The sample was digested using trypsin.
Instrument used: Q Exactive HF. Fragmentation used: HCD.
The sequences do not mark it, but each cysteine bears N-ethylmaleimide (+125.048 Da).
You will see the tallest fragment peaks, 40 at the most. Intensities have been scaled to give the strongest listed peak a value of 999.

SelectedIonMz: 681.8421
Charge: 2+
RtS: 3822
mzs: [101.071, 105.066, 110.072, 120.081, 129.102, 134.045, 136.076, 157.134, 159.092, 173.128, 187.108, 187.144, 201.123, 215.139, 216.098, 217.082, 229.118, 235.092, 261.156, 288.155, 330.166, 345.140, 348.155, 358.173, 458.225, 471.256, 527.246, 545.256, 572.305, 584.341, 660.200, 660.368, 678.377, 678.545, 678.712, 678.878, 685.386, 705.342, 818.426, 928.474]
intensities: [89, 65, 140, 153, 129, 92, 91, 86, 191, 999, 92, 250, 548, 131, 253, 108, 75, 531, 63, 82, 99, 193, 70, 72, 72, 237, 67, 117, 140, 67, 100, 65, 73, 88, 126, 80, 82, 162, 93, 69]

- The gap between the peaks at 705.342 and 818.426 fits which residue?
  The gap is 113.084, which matches leucine or isoleucine (L/I), residue mass 113.084.

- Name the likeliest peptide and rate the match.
  SLSQEIK(gg)DLTD
Confidence: very high

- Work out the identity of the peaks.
  101.071 imm(Q)
134.045 y1
173.128 a2
187.144 internal-LT-CO
201.123 b2
215.139 internal-LT
216.098 internal-SQ
217.082 y2-H2O
229.118 internal-DL
235.092 y2
288.155 b3
330.166 y3-H2O
345.140 internal-SQE
358.173 internal-K(gg)D
458.225 internal-LSQE
471.256 internal-IK(gg)D
527.246 b5-H2O
545.256 b5
572.305 internal-K(gg)DLT
584.341 internal-IK(gg)DL
705.342 y5
818.426 y6

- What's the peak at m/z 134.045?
  The annotation at m/z 134.045 is y1, which stands for the last residue (D), charge 1+.

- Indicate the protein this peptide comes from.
  Myosin-4 (unc-54, P02566), residues 1513 to 1523.

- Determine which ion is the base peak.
  The identity of the m/z 173.128 peak is a2: the first 2 residues (SL), charge 1+, minus CO.

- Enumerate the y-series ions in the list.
  y1, y2, y5 and y6.